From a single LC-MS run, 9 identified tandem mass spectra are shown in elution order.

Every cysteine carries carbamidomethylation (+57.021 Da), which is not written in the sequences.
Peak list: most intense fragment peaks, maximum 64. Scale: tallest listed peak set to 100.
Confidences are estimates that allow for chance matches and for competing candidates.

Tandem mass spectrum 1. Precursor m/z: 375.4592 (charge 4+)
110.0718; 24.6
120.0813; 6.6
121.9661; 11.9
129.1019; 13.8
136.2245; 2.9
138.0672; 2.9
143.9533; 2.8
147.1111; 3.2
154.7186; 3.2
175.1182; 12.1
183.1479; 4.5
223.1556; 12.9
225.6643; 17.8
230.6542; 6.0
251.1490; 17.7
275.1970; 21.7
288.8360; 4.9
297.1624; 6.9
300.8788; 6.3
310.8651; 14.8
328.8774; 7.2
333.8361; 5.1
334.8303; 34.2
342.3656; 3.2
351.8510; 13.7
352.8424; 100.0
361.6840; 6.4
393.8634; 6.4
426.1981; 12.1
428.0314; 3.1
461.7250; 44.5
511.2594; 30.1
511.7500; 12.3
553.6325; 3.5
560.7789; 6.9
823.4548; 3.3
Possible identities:
* HLKVVAEEFRDR	confident, 99%
Modified residues: none
Intensity explained: 34%
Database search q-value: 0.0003
Residues whose order the peaks leave open: H1-L2, K3-V4, A6-E7, F9-D11
Interpreted peaks:
* 110.0718 = imm. H
* 120.0813 = imm. F
* 175.1182 = y(1)
* 223.1556 = a(2)
* 230.6542 = b(4)-18^2
* 251.1490 = b(2)
* 297.1624 = y(4)^2
* 361.6840 = y(5)^2
* 461.7250 = y(7)^2
* 511.2594 = y(8)^2

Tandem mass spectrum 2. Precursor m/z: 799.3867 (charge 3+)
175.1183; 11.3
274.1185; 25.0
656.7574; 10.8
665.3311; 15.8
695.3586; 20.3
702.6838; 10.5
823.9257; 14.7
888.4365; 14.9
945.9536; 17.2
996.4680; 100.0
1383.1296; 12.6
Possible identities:
* GSFITDEEQHACPRPAPQLSR	probable, 90%
Modified residues: only the fixed ones
Intensity explained: 80%
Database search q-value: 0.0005
Residues whose order the peaks leave open: G1-I4, E8-Q9, H10-S20
Interpreted peaks:
* 175.1183 = y(1)
* 274.1185 = b(3)-18
* 695.3586 = y(12)^2
* 823.9257 = y(14)^2
* 888.4365 = y(15)^2
* 945.9536 = y(16)^2
* 996.4680 = y(17)^2

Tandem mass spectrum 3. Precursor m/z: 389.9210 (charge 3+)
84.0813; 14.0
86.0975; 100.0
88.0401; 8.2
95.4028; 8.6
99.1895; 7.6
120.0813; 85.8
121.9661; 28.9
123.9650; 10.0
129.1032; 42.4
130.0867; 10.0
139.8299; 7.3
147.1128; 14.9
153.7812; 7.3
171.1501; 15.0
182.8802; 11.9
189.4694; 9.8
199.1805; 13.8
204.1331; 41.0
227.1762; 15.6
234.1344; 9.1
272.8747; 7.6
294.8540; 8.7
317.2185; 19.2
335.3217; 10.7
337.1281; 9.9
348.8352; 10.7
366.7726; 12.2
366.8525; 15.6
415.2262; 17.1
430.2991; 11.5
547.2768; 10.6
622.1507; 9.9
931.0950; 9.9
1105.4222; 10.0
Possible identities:
* SAKQPLLIIGK	confident, 99%
Modified residues: none
Intensity explained: 43%
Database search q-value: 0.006
Residues whose order the peaks leave open: S1-Q4, P5-L7
Interpreted peaks:
* 84.0813 = imm. K-17
* 86.0975 = imm. L/I
* 129.1032 = y(1)-18
* 130.0867 = y(1)-17
* 147.1128 = y(1)
* 204.1331 = y(2)
* 317.2185 = y(3)
* 415.2262 = b(4)
* 430.2991 = y(4)

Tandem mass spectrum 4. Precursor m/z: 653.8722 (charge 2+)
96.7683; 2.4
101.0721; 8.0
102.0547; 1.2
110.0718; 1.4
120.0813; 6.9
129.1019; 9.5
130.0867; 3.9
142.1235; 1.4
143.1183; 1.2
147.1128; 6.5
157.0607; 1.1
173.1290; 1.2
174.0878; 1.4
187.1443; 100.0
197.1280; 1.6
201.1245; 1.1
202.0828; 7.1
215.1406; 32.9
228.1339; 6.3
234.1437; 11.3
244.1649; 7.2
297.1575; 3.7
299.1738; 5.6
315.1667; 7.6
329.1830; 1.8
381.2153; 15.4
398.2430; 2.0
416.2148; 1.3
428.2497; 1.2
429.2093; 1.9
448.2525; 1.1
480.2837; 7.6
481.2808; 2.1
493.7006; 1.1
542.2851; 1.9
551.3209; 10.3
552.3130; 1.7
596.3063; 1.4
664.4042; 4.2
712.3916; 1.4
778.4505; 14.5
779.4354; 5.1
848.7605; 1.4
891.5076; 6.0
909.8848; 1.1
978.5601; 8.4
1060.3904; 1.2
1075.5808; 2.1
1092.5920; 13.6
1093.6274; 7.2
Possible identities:
* TLNSINIAVFSK	confident, 99%
Modified residues: none
Intensity explained: 84%
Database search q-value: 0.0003
Residues whose order the peaks leave open: T1-L2
Interpreted peaks:
* 120.0813 = imm. F
* 129.1019 = y(1)-18
* 130.0867 = y(1)-17
* 147.1128 = y(1)
* 173.1290 = int(SI-28)
* 174.0878 = int(NS-28)
* 187.1443 = a(2)
* 197.1280 = b(2)-18
* 201.1245 = int(SI)
* 202.0828 = int(NS)
* 215.1406 = b(2)
* 228.1339 = int(LN)
* 234.1437 = y(2)
* 297.1575 = int(LNS-18)
* 299.1738 = int(NIA)
* 315.1667 = int(LNS)
* 329.1830 = b(3)
* 381.2153 = y(3)
* 398.2430 = int(NIAV)
* 416.2148 = b(4)
* 428.2497 = int(LNSI)
* 429.2093 = int(NSIN)
* 480.2837 = y(4)
* 481.2808 = y(9)-17^2
* 551.3209 = y(5)
* 664.4042 = y(6)
* 778.4505 = y(7)
* 978.5601 = y(9)
* 1075.5808 = y(10)-17
* 1092.5920 = y(10)

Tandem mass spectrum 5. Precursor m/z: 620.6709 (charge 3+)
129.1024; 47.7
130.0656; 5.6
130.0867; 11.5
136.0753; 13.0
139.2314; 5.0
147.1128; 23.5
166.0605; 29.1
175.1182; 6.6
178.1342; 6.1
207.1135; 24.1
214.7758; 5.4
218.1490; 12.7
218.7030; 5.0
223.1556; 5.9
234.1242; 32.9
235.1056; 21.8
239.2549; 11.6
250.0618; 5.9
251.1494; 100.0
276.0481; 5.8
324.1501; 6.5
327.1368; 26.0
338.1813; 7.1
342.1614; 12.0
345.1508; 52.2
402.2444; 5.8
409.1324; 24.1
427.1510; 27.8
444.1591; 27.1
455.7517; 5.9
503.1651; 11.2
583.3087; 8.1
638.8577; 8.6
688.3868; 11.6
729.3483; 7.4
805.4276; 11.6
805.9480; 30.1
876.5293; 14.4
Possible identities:
* LHSFVGDDIFLREIAK	probable, 90%
Modified residues: none
Intensity explained: 41%
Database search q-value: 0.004
Residues whose order the peaks leave open: L1-H2, V5-I9, F10-I14
Interpreted peaks:
* 129.1024 = y(1)-18
* 130.0867 = y(1)-17
* 147.1128 = y(1)
* 218.1490 = y(2)
* 223.1556 = a(2)
* 234.1242 = b(4)-18^2
* 251.1494 = b(2)
* 338.1813 = b(3)
* 688.3868 = y(12)^2
* 805.4276 = y(14)^2
* 876.5293 = y(7)

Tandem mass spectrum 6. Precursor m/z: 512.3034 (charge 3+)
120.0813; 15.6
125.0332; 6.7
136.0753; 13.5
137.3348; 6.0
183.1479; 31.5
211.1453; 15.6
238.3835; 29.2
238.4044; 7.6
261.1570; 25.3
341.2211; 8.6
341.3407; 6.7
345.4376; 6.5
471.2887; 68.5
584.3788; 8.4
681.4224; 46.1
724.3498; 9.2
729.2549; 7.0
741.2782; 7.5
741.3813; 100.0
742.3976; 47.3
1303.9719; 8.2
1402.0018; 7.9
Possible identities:
* NRIEIDIPLPLGGK	probable, 90%
Modified residues: none
Intensity explained: 65%
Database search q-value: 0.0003
Residues whose order the peaks leave open: N1-D6, P10-L11, G12-K14
Interpreted peaks:
* 183.1479 = int(IP-28)
* 211.1453 = int(IP)
* 261.1570 = y(3)
* 341.2211 = y(7)^2
* 471.2887 = y(5)
* 584.3788 = y(6)
* 681.4224 = y(7)
* 724.3498 = b(6)-17
* 741.3813 = b(6)

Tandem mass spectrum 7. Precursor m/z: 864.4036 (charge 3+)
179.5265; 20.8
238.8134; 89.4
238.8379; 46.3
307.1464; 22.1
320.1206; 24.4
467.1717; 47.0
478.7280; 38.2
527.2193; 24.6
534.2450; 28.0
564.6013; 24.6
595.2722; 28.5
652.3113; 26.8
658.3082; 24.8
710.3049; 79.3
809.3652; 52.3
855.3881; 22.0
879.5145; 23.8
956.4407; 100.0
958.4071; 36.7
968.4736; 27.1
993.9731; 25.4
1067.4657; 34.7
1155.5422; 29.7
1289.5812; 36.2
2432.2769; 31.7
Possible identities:
* ATEDQLKTVMGDFAQFVDKCCK	probable, 90%
Modified residues: only the fixed ones
Intensity explained: 58%
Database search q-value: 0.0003
Residues whose order the peaks leave open: A1-L6, K7-D12, A14-Q15, C21-K22
Interpreted peaks:
* 307.1464 = y(2)
* 467.1717 = y(3)
* 478.7280 = y(7)^2
* 527.2193 = b(5)-18
* 534.2450 = y(8)-17^2
* 595.2722 = y(4)
* 658.3082 = b(6)
* 710.3049 = y(5)
* 809.3652 = y(6)
* 956.4407 = y(7)
* 1067.4657 = y(8)-17
* 1155.5422 = y(9)
* 1289.5812 = b(12)

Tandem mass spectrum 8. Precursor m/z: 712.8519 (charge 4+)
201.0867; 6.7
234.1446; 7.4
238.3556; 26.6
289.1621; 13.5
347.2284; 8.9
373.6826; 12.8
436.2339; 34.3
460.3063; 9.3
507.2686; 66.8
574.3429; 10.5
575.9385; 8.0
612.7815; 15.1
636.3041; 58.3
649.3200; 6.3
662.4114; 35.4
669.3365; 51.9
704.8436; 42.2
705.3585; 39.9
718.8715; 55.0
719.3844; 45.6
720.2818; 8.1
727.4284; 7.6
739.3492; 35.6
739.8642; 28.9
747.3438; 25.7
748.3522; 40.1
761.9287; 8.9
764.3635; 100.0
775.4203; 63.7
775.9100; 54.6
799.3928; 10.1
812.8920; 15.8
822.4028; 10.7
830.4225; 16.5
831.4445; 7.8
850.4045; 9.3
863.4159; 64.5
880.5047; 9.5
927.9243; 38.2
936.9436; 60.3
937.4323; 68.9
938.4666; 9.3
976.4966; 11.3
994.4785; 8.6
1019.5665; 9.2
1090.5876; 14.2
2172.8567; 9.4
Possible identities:
* FRLSYYPHCLASFTELVQEAFGGR	probable, 90%
Modified residues: only the fixed ones
Intensity explained: 54%
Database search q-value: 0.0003
Residues whose order the peaks leave open: F1-Y6, P7-C9, F13-E15, L16-V17, G22-R24
Interpreted peaks:
* 201.0867 = int(EA)
* 289.1621 = y(3)
* 373.6826 = y(7)-18^2
* 436.2339 = y(4)
* 507.2686 = y(5)
* 612.7815 = b(9)^2
* 636.3041 = y(6)
* 669.3365 = b(10)^2
* 704.8436 = b(11)^2
* 739.3492 = b(12)-18^2
* 747.3438 = y(7)-17
* 748.3522 = b(12)^2
* 764.3635 = y(7)
* 812.8920 = b(13)-18^2
* 830.4225 = b(6)
* 863.4159 = b(14)-18^2
* 927.9243 = b(15)-18^2
* 936.9436 = b(15)^2

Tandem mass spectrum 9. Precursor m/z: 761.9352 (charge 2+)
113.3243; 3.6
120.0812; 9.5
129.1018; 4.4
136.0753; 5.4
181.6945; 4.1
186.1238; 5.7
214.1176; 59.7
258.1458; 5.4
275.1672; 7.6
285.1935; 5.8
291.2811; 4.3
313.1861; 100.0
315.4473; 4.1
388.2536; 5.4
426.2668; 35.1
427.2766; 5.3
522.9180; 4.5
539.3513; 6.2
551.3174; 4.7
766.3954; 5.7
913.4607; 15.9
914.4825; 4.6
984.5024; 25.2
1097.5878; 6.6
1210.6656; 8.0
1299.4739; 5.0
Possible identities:
* AAAVLLAVGM(ox)RAAHR	probable, 85%
Modified residues: oxidation on M10
Intensity explained: 75%
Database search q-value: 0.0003
Residues whose order the peaks leave open: V8-R15
Interpreted peaks:
* 186.1238 = a(3)
* 214.1176 = b(3)
* 313.1861 = b(4)
* 426.2668 = b(5)
* 539.3513 = b(6)
* 913.4607 = y(8)
* 984.5024 = y(9)
* 1097.5878 = y(10)
* 1210.6656 = y(11)

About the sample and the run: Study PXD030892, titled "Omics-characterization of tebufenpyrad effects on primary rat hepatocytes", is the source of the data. Taxonomy: Rattus norvegicus. Cells lysed in IP lysis buffer; media proteins acetone-precipitated; urea denaturation, TCEP reduction, iodoacetamide alkylation, trypsin digestion, C18 tip desalting; LC-MS/MS on Q Exactive. Conditions of this sample: treatment: vehicle (DMSO); dose: 0 µM (1% DMSO); time: 24 h. Digestion was done with trypsin. The peptides were measured on Q Exactive.